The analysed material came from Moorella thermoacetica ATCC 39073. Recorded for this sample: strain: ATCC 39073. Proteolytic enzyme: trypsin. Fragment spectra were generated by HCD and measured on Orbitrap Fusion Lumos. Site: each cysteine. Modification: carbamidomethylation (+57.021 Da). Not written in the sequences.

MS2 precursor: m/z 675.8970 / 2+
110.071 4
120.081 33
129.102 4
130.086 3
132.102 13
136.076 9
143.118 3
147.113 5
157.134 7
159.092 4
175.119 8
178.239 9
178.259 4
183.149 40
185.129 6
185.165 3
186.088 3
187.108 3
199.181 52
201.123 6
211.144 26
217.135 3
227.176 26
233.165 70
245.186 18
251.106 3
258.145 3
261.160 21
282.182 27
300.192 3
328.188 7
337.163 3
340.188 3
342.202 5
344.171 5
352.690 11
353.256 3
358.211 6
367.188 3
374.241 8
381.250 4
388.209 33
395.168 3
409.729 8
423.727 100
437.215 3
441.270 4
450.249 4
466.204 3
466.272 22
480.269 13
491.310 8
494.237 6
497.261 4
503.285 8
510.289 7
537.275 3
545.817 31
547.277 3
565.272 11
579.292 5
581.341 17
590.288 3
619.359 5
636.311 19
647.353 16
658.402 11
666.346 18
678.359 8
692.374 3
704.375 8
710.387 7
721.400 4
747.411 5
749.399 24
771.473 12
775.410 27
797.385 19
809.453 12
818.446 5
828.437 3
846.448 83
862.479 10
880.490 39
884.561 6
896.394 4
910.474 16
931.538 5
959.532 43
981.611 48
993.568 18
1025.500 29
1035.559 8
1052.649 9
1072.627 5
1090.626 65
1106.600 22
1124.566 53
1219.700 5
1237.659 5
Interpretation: LFPLAVEHGAALI, secure, 99%
Molecular formula: C65H103N15O16
Calculated monoisotopic mass: 1349.7707 Da
Intensity explained: 34%
Bonds covered: 10 of 12
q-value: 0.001
Measured neutral mass: 1349.779 Da
Cleavage: one end was not made by the enzyme
Order taken from the database: H8-A10
Identified fragments: 110.071 is imm(H); 120.081 is imm(F); 132.102 is y1; 227.176 is y2-H2O; 233.165 is a2; 245.186 is y2; 261.160 is b2; 282.182 is PLA internal; 337.163 is HGAA internal; 358.211 is b3; 381.250 is PLAV internal; 395.168 is EHGA internal; 437.215 is AVEH internal; 510.289 is PLAVE internal; 545.817 is y11 2+; 581.341 is y6; 619.359 is y12 2+; 647.353 is PLAVEH internal; 692.374 is y7-H2O; 710.387 is y7; 809.453 is y8; 862.479 is y9-H2O; 880.490 is y9; 993.568 is y10; 1035.559 is b10; 1072.627 is y11-H2O; 1090.626 is y11; 1106.600 is b11